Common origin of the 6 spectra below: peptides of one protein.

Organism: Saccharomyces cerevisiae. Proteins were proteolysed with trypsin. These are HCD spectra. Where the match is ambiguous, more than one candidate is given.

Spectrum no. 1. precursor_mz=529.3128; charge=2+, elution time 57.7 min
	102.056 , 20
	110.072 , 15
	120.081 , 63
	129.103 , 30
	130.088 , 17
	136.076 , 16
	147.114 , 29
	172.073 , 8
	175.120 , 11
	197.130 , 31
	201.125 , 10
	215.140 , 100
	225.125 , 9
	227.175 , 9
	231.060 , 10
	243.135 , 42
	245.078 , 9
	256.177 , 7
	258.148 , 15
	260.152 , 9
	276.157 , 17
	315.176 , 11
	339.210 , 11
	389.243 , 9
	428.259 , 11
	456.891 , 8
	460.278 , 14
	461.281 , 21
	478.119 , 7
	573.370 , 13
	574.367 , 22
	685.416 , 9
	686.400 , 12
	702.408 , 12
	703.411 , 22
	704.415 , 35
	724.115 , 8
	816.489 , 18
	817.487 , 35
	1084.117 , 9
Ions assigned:
ion	m/z
a2	215.140
b2	243.135
y1-H2O	129.103
y1	147.114
a1	102.056
y2	276.157
y1-NH3	130.088
y2-H2O	258.148
y4	460.278
y5	573.370
y6	702.408
b2-H2O	225.125
y3	389.243
Best match: ELLELALEK [0.99]

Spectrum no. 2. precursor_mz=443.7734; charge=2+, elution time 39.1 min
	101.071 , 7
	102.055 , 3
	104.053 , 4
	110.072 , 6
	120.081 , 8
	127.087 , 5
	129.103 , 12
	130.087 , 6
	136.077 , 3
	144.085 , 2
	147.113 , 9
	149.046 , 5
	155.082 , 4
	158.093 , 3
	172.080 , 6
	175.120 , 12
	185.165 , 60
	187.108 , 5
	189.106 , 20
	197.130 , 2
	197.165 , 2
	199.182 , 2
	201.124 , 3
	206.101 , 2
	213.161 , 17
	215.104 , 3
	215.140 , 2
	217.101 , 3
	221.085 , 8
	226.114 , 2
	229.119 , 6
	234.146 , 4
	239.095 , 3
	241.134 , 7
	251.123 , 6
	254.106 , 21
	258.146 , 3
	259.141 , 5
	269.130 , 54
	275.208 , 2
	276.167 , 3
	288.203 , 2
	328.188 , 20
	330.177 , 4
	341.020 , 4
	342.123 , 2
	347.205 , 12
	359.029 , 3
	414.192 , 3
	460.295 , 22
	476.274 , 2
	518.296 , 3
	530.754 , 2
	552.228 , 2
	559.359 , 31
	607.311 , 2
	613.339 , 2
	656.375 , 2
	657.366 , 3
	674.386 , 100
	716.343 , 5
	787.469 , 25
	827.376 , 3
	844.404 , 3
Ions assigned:
ion	m/z
y6	674.386
a2	185.165
y5	559.359
y7	787.469
b3	328.188
b2	213.161
y3	347.205
y1	175.120
int LD	229.119
y2-NH3	259.141
int DV-CO	187.108
y3-NH3	330.177
y6-NH3	657.366
int LD-CO	201.124
y2	276.167
y1-NH3	158.093
int DV	215.104
y6-H2O	656.375
Best match: VLDVLATR [0.99]

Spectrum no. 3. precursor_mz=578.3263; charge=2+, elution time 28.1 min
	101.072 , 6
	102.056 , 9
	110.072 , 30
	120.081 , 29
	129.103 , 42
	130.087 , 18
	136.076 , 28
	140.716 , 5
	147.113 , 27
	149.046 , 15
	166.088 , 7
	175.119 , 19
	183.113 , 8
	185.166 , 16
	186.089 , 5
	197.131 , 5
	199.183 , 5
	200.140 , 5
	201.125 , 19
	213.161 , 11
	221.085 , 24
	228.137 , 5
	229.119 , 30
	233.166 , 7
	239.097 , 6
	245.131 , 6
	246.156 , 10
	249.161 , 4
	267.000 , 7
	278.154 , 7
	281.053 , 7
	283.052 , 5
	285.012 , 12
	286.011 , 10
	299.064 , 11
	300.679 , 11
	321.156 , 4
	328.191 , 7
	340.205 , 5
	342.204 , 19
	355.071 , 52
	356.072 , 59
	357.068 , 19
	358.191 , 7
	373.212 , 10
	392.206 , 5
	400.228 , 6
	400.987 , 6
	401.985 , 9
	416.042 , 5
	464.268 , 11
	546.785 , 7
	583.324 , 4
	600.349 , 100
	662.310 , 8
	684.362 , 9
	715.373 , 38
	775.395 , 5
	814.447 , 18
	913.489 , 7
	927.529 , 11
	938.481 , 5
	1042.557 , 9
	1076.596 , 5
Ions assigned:
ion	m/z
y5	600.349
y6	715.373
b2	229.119
y1	175.119
a2	201.125
b3	342.204
y7	814.447
y5^2	300.679
y8	927.529
y8^2	464.268
y2	246.156
imm. E	102.056
y9	1042.557
int DLV	328.191
y6^2	358.191
y5-NH3	583.324
Best match: LDLVDPEKAR [0.99]

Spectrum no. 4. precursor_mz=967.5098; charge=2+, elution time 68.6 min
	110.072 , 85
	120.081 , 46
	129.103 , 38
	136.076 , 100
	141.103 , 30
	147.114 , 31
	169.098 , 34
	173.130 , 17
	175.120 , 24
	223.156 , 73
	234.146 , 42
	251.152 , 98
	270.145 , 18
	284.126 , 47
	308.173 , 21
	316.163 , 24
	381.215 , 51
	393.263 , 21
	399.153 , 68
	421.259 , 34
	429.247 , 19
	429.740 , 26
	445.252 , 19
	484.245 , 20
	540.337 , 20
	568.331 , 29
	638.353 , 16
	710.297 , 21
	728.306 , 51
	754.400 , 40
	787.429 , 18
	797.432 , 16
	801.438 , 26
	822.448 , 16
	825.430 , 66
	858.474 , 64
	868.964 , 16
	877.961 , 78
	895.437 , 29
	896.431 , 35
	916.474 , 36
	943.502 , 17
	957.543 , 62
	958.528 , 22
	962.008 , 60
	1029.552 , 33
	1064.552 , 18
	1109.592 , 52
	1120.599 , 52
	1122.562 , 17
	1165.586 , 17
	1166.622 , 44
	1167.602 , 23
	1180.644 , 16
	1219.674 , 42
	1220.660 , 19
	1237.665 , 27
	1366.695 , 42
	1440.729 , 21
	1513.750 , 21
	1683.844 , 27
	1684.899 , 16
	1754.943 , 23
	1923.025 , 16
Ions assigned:
ion	m/z
b2	251.152
imm. H	110.072
a2	223.156
b8	825.430
y11	1109.592
y3	381.215
imm. F	120.081
y14	1366.695
y2	234.146
b7	754.400
y1-H2O	129.103
b4	421.259
y1	147.114
b5	568.331
y15	1513.750
b3	308.173
b15	1440.729
a4	393.263
a8	797.432
y6	638.353
Best match: HLGLFGEAPSSSLSGIFSK [0.99]

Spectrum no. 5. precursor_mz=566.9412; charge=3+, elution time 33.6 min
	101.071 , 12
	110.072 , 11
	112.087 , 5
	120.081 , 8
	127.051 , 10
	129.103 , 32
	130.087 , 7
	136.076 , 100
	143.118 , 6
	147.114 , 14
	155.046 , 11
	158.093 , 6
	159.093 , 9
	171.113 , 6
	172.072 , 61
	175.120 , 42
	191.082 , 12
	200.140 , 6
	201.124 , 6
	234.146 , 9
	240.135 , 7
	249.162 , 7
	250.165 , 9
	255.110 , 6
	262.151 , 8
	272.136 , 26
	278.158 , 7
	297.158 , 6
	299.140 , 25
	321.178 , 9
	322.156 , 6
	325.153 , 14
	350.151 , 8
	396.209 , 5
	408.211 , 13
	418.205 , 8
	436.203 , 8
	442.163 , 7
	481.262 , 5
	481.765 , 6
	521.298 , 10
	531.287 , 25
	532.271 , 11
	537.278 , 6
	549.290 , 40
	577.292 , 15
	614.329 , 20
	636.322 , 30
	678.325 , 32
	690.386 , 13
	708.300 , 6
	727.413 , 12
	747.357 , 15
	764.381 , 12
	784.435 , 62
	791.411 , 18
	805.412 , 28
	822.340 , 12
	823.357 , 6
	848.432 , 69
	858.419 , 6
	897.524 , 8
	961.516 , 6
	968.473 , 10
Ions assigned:
ion	m/z
imm. Y	136.076
y1-H2O	129.103
y6	636.322
y7-NH3	747.357
y1	147.114
y4	408.211
y7	764.381
b6	822.340
imm. Q	101.071
y5	521.298
imm. W	159.093
y3	321.178
y2	234.146
b2	350.151
y1-NH3	130.087
a2	322.156
b5	708.300
Best match: YWKDDNLQDLSSSK [0.99]
Probably mixed in: GNIGLM[Oxidation]LNER, 2+, precursor 566.79. Ions: b2 172.072, y1 175.120, y3 418.205, y4 531.287, y5 678.325, y6 791.411, y7 848.432, y8 961.516

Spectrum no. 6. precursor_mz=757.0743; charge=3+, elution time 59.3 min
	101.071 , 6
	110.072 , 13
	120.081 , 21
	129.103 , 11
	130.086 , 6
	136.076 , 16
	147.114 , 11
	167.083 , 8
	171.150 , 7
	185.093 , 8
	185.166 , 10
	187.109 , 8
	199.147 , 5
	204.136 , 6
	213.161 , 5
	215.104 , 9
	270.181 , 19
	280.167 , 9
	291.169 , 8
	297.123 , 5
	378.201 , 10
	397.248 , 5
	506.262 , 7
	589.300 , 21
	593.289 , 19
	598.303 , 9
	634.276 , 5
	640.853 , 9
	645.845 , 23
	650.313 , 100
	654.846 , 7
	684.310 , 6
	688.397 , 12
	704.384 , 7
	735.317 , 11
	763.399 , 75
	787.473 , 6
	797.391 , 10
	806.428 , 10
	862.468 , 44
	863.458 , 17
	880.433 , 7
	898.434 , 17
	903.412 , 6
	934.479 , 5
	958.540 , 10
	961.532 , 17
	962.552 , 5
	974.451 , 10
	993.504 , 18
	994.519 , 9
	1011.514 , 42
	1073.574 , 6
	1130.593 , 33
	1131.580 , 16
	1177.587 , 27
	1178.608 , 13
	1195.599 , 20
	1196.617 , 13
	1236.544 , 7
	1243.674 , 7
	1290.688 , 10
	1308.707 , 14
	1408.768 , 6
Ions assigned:
ion	m/z
y7	650.313
y8	763.399
y9	862.468
b10	1011.514
b12-H2O	1177.587
b13-H2O^2	645.845
b12-H2O^2	589.300
b12	1195.599
int VIG	270.181
y6	593.289
b10-H2O	993.504
b9	898.434
y10	961.532
b13	1308.707
imm. H	110.072
y1-H2O	129.103
y1	147.114
b13-H2O	1290.688
b8	797.391
int IV-CO	185.166
y4	378.201
b2	215.104
b12^2	598.303
int PS	185.093
y3	291.169
int PS-H2O	167.083
a2	187.109
b14^2	704.384
b13^2	654.846
b9-H2O	880.433
y5	506.262
int VV-CO	171.150
y2	204.136
y1-NH3	130.086
imm. Q	101.071
int IV	213.161
int VV	199.147
int PSIV	397.248
Best match: VDSSSAHLTLPSIVVIGSQSSGK [0.99]

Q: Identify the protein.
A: Dynamin-like GTPase MGM1, mitochondrial (MGM1, P32266).

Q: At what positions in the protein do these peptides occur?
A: VDSSSAHLTLPSIVVIGSQSSGK (201-223), LDLVDPEKAR (387-396), HLGLFGEAPSSSLSGIFSK (425-443), VLDVLATR (572-579), YWKDDNLQDLSSSK (580-593), ELLELALEK (855-863).

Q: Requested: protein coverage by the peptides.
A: Sequence coverage: 83/881 residues, 9%.